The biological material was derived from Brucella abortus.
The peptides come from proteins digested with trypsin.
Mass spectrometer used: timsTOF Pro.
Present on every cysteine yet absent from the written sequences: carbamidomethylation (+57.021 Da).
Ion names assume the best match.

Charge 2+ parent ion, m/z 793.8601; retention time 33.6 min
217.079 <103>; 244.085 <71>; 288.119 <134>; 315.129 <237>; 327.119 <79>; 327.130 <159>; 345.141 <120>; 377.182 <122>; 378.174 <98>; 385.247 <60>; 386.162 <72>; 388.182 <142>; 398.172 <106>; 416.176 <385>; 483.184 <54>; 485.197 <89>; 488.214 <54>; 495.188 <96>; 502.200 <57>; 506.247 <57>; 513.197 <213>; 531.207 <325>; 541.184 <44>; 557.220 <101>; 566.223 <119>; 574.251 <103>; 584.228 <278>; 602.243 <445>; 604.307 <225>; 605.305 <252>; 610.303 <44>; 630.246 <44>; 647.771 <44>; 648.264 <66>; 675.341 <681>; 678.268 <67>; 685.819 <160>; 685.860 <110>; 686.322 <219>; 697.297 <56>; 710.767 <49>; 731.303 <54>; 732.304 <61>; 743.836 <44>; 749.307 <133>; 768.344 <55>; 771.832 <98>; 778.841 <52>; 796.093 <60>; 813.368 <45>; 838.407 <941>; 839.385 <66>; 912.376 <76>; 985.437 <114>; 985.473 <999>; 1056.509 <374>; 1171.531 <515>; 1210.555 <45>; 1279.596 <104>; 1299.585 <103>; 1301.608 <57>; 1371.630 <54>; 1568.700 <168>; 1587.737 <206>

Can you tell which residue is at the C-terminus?
R, arginine.

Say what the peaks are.
y3 +SDR = 377.182, y5 +NL = 604.307, y6 +A = 675.341, y7 +Y = 838.407, y8 +F = 985.473, y9 +A = 1056.509, y10 +D = 1171.531, y12 +GA = 1299.585, y13(2+) +A = 685.819, b2 +TD = 217.079, b3 +A = 288.119, b4 +G = 345.141, b5 +A = 416.176, b6 +D = 531.207, b7 +A = 602.243, b8 +F = 749.307, b9 +Y = 912.376, b12 +ANL = 1210.555, b4-H2O = 327.130, b5-H2O = 398.172, b6-H2O = 513.197, b7-H2O = 584.228, b8-H2O = 731.303, a5 = 388.182, a7 = 574.251, DAGA internal = 315.129, y13(2+) iso1 = 686.322

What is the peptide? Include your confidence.
TDAGADAFYANLSDR (confidence 0.99)

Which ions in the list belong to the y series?
y3, y5, y6, y7, y8, y9, y10, y12 and y13.

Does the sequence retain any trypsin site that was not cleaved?
No, none.

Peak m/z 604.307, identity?
m/z 604.307 is labelled y5, which refers to the last 5 residues (NLSDR), charge 1+.

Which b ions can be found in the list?
b2, b3, b4, b5, b6, b7, b8, b9 and b12.